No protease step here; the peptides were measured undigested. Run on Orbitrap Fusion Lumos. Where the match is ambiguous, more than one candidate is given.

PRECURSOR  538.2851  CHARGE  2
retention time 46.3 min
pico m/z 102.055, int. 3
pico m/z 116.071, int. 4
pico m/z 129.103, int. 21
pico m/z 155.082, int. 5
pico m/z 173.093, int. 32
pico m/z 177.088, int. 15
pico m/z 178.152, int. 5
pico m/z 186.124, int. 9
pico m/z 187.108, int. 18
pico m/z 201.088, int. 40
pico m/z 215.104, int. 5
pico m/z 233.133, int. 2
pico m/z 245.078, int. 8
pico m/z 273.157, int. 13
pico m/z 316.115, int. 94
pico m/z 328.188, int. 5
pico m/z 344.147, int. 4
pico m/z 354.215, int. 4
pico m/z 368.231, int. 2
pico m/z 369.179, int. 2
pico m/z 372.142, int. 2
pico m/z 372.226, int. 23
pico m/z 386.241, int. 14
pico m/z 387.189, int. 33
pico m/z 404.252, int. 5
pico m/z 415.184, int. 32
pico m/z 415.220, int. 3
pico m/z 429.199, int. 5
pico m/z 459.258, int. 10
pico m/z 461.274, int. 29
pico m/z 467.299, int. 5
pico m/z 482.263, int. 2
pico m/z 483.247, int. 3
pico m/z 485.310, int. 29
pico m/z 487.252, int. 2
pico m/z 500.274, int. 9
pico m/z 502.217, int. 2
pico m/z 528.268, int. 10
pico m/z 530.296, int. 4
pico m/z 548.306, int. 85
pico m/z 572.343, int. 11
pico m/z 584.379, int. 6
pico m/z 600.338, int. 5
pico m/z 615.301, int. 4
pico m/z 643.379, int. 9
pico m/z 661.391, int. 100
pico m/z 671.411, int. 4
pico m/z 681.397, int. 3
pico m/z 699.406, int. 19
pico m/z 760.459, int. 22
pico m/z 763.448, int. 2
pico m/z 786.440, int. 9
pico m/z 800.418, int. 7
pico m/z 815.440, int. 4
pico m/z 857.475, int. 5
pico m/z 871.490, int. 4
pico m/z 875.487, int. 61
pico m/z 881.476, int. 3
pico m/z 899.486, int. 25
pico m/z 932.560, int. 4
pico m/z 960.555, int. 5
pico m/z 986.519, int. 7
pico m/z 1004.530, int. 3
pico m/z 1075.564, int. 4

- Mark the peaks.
  177.088 → y2 +SA
404.252 → y4 +KV
461.274 → y5 +G
548.306 → y6 +S
661.391 → y7 +L
760.459 → y8 +V
875.487 → y9 +D
1004.530 → y10 +E
201.088 → b2 +AE
316.115 → b3 +D
415.184 → b4 +V
528.268 → b5 +L
615.301 → b6 +S
800.418 → b8 +GK
899.486 → b9 +V
986.519 → b10 +S
386.241 → y4-H2O
530.296 → y6-H2O
643.379 → y7-H2O
857.475 → y9-H2O
881.476 → b9-H2O
173.093 → a2
387.189 → a4
500.274 → a5
871.490 → a9
1075.564 → parent
186.124 → int GK
187.108 → int VS
215.104 → int DV
245.078 → int ED
273.157 → int SGK
328.188 → int DVL
344.147 → int EDV
372.226 → int SGKV
415.220 → int DVLS
102.055 → immonium E

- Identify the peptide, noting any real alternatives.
  AEDVLSGKVSA - 0.99

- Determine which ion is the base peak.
  The peak at m/z 661.391 is the ion y7, which here means the last 7 residues (LSGKVSA), charge 1+.

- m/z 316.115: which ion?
  The identity of the m/z 316.115 peak is b3: the first 3 residues (AED), charge 1+.